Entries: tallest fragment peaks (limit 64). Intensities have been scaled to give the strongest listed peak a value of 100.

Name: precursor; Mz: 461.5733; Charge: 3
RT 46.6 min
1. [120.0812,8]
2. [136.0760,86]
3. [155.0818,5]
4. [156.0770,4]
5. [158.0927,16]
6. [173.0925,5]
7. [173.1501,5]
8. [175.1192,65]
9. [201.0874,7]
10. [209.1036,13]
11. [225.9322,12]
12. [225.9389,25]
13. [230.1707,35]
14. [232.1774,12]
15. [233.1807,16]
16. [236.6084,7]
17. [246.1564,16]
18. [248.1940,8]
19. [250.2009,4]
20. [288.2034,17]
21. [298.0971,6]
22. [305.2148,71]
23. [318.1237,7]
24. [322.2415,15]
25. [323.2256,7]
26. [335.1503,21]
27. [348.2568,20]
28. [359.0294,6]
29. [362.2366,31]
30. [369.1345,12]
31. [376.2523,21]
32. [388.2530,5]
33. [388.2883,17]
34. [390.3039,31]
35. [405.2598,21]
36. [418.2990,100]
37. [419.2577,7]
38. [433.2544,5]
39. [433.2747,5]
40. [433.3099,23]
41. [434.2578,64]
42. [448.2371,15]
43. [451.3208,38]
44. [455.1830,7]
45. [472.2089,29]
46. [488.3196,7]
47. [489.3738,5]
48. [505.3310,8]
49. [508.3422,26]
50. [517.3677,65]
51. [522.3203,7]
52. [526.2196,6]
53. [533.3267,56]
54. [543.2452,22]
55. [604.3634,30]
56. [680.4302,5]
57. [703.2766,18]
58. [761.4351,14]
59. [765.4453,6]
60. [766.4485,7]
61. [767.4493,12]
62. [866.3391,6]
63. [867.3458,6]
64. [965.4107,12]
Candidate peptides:
1) (+304.21)-LVYC(+57.02)AHC(+57.02)R (high)
Chemical formula: C53[13C]7H96N16[15N]2O15S2
Calculated mass: 1381.6920 Da
Protein: Glypican-1 (Gpc1, P35053)
Species: Rattus norvegicus
Order taken from the database: none
Ion assignments: 136.0760 = imm(Y), 158.0927 = y(1)-NH3, 175.1192 = y(1), 209.1036 = internal-AH, 236.6084 = y(3)++, 298.0971 = internal-HC(+57.02), 305.2148 = intact tag, 318.1237 = y(2)-NH3, 335.1503 = y(2), 369.1345 = internal-C(+57.02)AH, 390.3039 = a(1), 418.2990 = b(1), 455.1830 = y(3)-NH3, 472.2089 = y(3), 489.3738 = a(2), 517.3677 = b(2), 526.2196 = y(4)-NH3, 543.2452 = y(4), 680.4302 = b(3), 703.2766 = y(5), 866.3391 = y(6), 867.3458 = y(6) isotope, 965.4107 = y(7)

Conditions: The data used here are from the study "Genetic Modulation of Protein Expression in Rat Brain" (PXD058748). The biological source of the sample is Rattus norvegicus. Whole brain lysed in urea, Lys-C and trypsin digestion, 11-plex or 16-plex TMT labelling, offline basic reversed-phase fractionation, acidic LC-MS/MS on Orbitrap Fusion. The sample: material: whole brain. Proteolysis was carried out with trypsin. These are HCD spectra acquired on Orbitrap Fusion.